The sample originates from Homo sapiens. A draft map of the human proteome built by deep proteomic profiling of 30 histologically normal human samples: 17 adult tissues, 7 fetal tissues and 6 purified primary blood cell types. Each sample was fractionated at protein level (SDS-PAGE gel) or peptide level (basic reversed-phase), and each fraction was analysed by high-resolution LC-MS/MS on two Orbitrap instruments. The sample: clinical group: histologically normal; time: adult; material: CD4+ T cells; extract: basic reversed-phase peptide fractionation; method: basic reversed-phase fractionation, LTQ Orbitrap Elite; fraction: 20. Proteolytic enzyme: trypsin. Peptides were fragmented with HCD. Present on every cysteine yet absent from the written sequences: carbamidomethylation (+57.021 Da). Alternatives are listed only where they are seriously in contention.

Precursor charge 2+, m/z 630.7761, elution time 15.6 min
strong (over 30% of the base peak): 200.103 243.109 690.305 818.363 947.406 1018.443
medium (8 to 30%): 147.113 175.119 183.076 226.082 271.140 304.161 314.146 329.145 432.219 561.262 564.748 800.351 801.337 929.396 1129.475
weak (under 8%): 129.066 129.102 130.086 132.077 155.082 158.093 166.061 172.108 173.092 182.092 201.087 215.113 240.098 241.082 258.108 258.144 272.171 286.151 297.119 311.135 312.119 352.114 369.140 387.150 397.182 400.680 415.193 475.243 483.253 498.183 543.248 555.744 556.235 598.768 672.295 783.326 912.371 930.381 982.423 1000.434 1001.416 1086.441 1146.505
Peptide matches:
1) [Carbamyl]-AQAEQEEQER (99%)
Modifications: carbamylation on the N-terminus
Elemental formula: C48H77N17O23
Intensity explained: 85%
Backbone bonds with an ion: 9 of 9
Measured neutral mass: 1259.538 Da
Fragment matches: y1-NH3 158.093 | QA-CO internal 172.108 | AE-CO internal 173.092 | y1 175.119 | AE-H2O internal 183.076 | QA internal 200.103 | AE internal 201.087 | a2 215.113 | b2-NH3 226.082 | EQ-H2O internal 240.098 | b2 243.109 | EQ internal 258.108 | a3 286.151 | b3-NH3 297.119 | y2 304.161 | QAE-H2O internal 311.135 | b3 314.146 | QAE internal 329.145 | EQE-H2O internal 369.140 | EQE internal 387.150 | y6-H2O 2+ 400.680 | y3-NH3 415.193 | y3 432.219 | y4-H2O 543.248 | y4 561.262 | y9-H2O 2+ 564.748 | y5-H2O 672.295 | y5 690.305 | y6-H2O 800.351 | y6-NH3 801.337 | y6 818.363 | y7-H2O 929.396 | y7-NH3 930.381 | y7 947.406 | y8-H2O 1000.434 | y8-NH3 1001.416 | y8 1018.443 | b9 1086.441 | y9-NH3 1129.475 | y9 1146.505